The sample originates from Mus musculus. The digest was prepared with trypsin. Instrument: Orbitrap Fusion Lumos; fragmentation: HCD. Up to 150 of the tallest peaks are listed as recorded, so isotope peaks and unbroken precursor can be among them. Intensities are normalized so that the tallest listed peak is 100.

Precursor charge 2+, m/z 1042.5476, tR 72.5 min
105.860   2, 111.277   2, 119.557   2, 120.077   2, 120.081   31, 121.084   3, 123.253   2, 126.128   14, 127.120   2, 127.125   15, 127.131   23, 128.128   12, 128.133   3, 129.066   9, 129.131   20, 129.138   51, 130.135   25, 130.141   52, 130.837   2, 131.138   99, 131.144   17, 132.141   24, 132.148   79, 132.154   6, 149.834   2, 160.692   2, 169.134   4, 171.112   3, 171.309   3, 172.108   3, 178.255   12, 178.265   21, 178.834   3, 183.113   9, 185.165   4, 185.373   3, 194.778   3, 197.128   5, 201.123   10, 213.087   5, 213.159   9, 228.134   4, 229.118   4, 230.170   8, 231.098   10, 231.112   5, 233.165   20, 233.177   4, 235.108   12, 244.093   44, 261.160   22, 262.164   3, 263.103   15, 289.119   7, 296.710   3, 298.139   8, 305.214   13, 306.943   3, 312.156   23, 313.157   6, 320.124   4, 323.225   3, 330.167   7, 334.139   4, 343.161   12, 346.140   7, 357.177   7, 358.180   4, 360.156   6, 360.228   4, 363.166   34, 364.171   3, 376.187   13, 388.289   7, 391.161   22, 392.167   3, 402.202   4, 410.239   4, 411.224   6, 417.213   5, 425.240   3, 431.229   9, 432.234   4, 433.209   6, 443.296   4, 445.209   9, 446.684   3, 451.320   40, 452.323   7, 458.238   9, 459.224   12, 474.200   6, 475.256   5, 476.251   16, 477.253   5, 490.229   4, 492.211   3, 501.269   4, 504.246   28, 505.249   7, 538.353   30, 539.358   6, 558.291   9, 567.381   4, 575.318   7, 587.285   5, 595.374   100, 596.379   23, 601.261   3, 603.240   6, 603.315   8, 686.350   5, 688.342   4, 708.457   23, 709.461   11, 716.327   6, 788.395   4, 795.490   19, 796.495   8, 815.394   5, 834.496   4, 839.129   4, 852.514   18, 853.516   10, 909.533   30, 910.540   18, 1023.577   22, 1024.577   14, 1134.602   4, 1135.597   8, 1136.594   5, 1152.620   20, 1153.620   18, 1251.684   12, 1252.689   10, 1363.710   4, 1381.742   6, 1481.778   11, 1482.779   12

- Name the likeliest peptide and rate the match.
  * GADFLVTEVENGGSLGSK(tmtpro) | 99%

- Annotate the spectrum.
  * 120.081 = imm(F)
* 121.084 = imm(F) 13C
* 126.128 = reporter
* 127.120 = reporter
* 127.125 = reporter
* 127.131 = reporter
* 128.128 = reporter
* 128.133 = reporter
* 129.131 = reporter
* 129.138 = reporter
* 130.135 = reporter
* 130.141 = reporter
* 131.138 = reporter
* 131.144 = reporter
* 132.141 = reporter
* 132.148 = reporter
* 132.154 = reporter
* 171.112 = int(LG)
* 183.113 = int(VT-H2O)
* 185.165 = int(LV-CO)
* 201.123 = int(VT)
* 213.087 = int(TE-H2O)
* 213.159 = int(LV)
* 229.118 = int(EV)
* 231.098 = int(TE)
* 233.165 = int(FL-CO)
* 235.108 = int(DF-CO)
* 244.093 = b(3)
* 261.160 = int(FL)
* 262.164 = int(FL) 13C
* 263.103 = int(DF)
* 305.214 = intact tag
* 312.156 = int(VTE-H2O)
* 313.157 = int(VTE-H2O) 13C
* 330.167 = int(VTE)
* 334.139 = int(ADF)
* 343.161 = int(VEN)
* 360.228 = int(FLV)
* 363.166 = a(4)
* 364.171 = a(4) 13C
* 376.187 = int(DFL)
* 391.161 = b(4)
* 392.167 = b(4) 13C
* 451.320 = y(1)
* 452.323 = y(1) 13C
* 475.256 = int(DFLV)
* 476.251 = a(5)
* 477.253 = a(5) 13C
* 504.246 = b(5)
* 505.249 = b(5) 13C
* 538.353 = y(2)
* 539.358 = y(2) 13C
* 575.318 = a(6)
* 595.374 = y(3)
* 596.379 = y(3) 13C
* 603.315 = b(6)
* 686.350 = b(7)-H2O
* 708.457 = y(4)
* 709.461 = y(4) 13C
* 795.490 = y(5)
* 796.495 = y(5) 13C
* 815.394 = b(8)-H2O
* 834.496 = y(6)-H2O
* 852.514 = y(6)
* 853.516 = y(6) 13C
* 909.533 = y(7)
* 910.540 = y(7) 13C
* 1023.577 = y(8)
* 1024.577 = y(8) 13C
* 1134.602 = y(9)-H2O
* 1135.597 = y(9)-NH3
* 1136.594 = y(9)-NH3 13C
* 1152.620 = y(9)
* 1153.620 = y(9) 13C
* 1251.684 = y(10)
* 1252.689 = y(10) 13C
* 1363.710 = y(11)-NH3
* 1481.778 = y(12)
* 1482.779 = y(12) 13C

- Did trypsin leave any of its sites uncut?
  Count: 0.

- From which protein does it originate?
  Pyruvate kinase PKM (Pkm, P52480), residues 189 to 206.

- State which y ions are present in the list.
  y1, y2, y3, y4, y5, y6, y7, y8, y9, y10 and y12.